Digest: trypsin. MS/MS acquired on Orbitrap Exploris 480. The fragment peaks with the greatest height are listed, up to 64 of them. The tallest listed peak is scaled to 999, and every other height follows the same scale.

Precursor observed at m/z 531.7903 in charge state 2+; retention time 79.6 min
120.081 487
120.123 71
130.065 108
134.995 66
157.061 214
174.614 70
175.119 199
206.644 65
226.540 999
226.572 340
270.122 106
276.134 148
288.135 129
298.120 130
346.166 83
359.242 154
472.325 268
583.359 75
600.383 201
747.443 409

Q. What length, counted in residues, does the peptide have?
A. Length: 8 residues.

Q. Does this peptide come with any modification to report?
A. No modification to report.

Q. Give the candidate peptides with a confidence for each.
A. EWFQILAR
Probability correct: 99%

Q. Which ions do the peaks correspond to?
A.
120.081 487 imm F
120.123 71 ?
130.065 108 ?
134.995 66 ?
157.061 214 ?
174.614 70 ?
175.119 199 y1
206.644 65 ?
226.540 999 ?
226.572 340 ?
270.122 106 ?
276.134 148 int(FQ)
288.135 129 a2
298.120 130 b2-18
346.166 83 ?
359.242 154 y3
472.325 268 y4
583.359 75 y5-17
600.383 201 y5
747.443 409 y6

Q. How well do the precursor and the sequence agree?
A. Compared with the calculated m/z (531.7902), the error amounts to +0.2 ppm.

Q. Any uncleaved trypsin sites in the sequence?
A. No missed sites.